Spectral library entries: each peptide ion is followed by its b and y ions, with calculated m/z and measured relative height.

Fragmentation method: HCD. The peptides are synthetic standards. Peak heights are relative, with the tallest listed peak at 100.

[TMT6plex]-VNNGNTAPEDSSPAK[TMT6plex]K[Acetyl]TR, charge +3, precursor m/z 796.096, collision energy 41
BEGIN PEAKS
* 175.119;39.99 (y1)
* 276.167;15.00 (y2)
* 329.239;52.00 (b1)
* 443.282;48.00 (b2)
* 446.272;16.00 (y3)
* 486.314;31.01 (y6(2+))
* 529.830;14.00 (y7(2+))
* 557.324;33.01 (b3)
* 573.346;100.00 (y8(2+))
* 614.346;52.00 (b4)
* 630.859;21.00 (y9(2+))
* 728.389;83.01 (b5)
* 743.907;62.99 (y11(2+))
* 779.425;15.00 (y12(2+))
* 829.437;42.99 (b6)
* 900.474;52.00 (b7)
* 971.620;46.00 (y6)
* 1029.524;11.00 (y17(2+))
* 1058.652;16.00 (y7)
* 1106.584;16.00 (b17(2+))
* 1126.569;10.00 (b9)
* 1145.684;40.99 (y8)
* 1241.596;18.99 (b10)
* 1260.711;11.00 (y9)
* 1486.806;46.00 (y11)
END PEAKS

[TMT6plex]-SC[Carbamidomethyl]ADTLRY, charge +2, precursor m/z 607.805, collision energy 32
BEGIN PEAKS
* 182.081;6.00 (y1)
* 317.202;7.00 (b1)
* 338.182;4.00 (y2)
* 451.266;8.00 (y3)
* 477.233;7.00 (b2)
* 517.269;26.00 (b7(2+))
* 548.270;9.00 (b3)
* 552.314;68.02 (y4)
* 663.297;100.00 (b4)
* 667.341;3.00 (y5)
* 738.378;5.00 (y6)
* 764.345;46.00 (b5)
* 877.429;21.00 (b6)
* 898.409;11.00 (y7)
END PEAKS

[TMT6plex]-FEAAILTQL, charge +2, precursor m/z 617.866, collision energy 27
BEGIN PEAKS
* 132.102;2.00 (y1)
* 260.160;24.00 (y2)
* 361.208;18.99 (y3)
* 474.292;5.00 (y4)
* 506.281;2.00 (b2)
* 577.318;4.00 (b3)
* 648.355;45.00 (b4)
* 761.440;100.00 (b5)
* 874.524;68.99 (b6)
* 975.571;29.00 (b7)
* 1103.630;2.00 (b8)
END PEAKS

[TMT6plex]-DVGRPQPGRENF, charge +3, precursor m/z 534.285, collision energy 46
BEGIN PEAKS
* 166.086;18.99 (y1)
* 280.129;4.00 (y2)
* 329.198;40.99 (b4(2+))
* 345.197;100.00 (b1)
* 360.177;2.00 (y6(2+))
* 377.724;2.00 (b5(2+))
* 424.206;4.00 (y7(2+))
* 441.753;50.98 (b6(2+))
* 444.266;50.98 (b2)
* 472.733;2.00 (y8(2+))
* 490.280;6.00 (b7(2+))
* 501.287;48.00 (b3)
* 518.790;32.01 (b8(2+))
* 565.273;4.00 (y4)
* 579.294;3.00 (y10(2+))
* 622.294;10.00 (y5)
* 628.828;30.00 (y11(2+))
* 661.362;4.00 (b10(2+))
* 719.347;68.99 (y6)
* 754.441;3.00 (b5)
* 847.406;4.00 (y7)
* 882.500;2.00 (b6)
* 944.458;29.00 (y8)
END PEAKS

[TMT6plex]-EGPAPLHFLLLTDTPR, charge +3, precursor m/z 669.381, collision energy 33
BEGIN PEAKS
* 175.119;3.00 (y1)
* 272.172;5.00 (y2)
* 359.213;3.00 (b1)
* 373.219;25.00 (y3)
* 416.234;2.00 (b2)
* 466.264;100.00 (b7(2+))
* 488.246;6.00 (y4)
* 539.798;68.02 (b8(2+))
* 584.324;34.01 (b4)
* 589.294;23.00 (y5)
* 596.340;46.00 (b9(2+))
* 606.840;17.00 (y10(2+))
* 652.882;22.00 (b10(2+))
* 681.377;4.00 (b5)
* 702.378;30.00 (y6)
* 709.424;4.00 (b11(2+))
* 711.909;2.00 (y12(2+))
* 794.461;68.02 (b6)
* 815.462;36.01 (y7)
* 817.461;7.00 (b13(2+))
* 824.464;1.00 (y15(2+))
* 928.546;37.99 (y8)
* 931.520;3.00 (b7)
* 1075.615;29.00 (y9)
* 1212.674;4.00 (y10)
END PEAKS

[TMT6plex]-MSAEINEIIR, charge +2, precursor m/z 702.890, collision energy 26
BEGIN PEAKS
* 175.119;87.99 (y1)
* 288.203;10.00 (y2)
* 361.211;71.00 (b1)
* 401.287;43.99 (y3)
* 448.243;22.00 (b2)
* 519.280;20.00 (b3)
* 530.330;7.00 (y4)
* 644.373;11.00 (y5)
* 648.322;58.98 (b4)
* 757.457;47.00 (y6)
* 761.406;40.99 (b5)
* 875.449;20.00 (b6)
* 886.499;17.00 (y7)
* 957.536;30.00 (y8)
* 1004.492;100.00 (b7)
* 1044.568;87.01 (y9)
* 1117.576;62.99 (b8)
* 1230.660;47.00 (b9)
END PEAKS

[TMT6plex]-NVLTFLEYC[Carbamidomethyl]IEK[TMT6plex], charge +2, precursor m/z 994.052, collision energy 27
BEGIN PEAKS
* 344.213;56.98 (b1)
* 376.276;95.02 (y1)
* 443.282;98.00 (b2)
* 505.318;46.00 (y2)
* 556.366;100.00 (b3)
* 618.402;25.00 (y3)
* 657.413;70.02 (b4)
* 778.433;45.00 (y4)
* 804.482;49.00 (b5)
* 917.566;60.01 (b6)
* 941.496;73.00 (y5)
* 1046.608;64.01 (b7)
* 1070.539;47.00 (y6)
* 1183.623;35.01 (y7)
* 1209.672;21.00 (b8)
* 1330.691;25.00 (y8)
* 1369.702;12.00 (b9)
* 1431.739;30.00 (y9)
* 1482.786;6.00 (b10)
* 1544.823;28.00 (y10)
* 1611.829;12.00 (b11)
* 1643.892;8.00 (y11)
END PEAKS

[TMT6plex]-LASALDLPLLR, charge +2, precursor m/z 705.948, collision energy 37
BEGIN PEAKS
* 175.119;34.01 (y1)
* 288.203;3.00 (y2)
* 343.254;27.00 (b1)
* 414.291;17.00 (b2)
* 498.340;14.00 (y4)
* 501.323;11.00 (b3)
* 572.361;16.00 (b4)
* 611.424;100.00 (y5)
* 685.445;9.00 (b5)
* 726.451;5.00 (y6)
* 800.472;91.02 (b6)
* 839.535;5.00 (y7)
* 910.572;5.00 (y8)
* 913.556;30.00 (b7)
* 997.604;12.00 (y9)
* 1010.608;3.00 (b8)
* 1068.641;24.00 (y10)
* 1123.692;6.00 (b9)
* 1236.776;4.00 (b10)
END PEAKS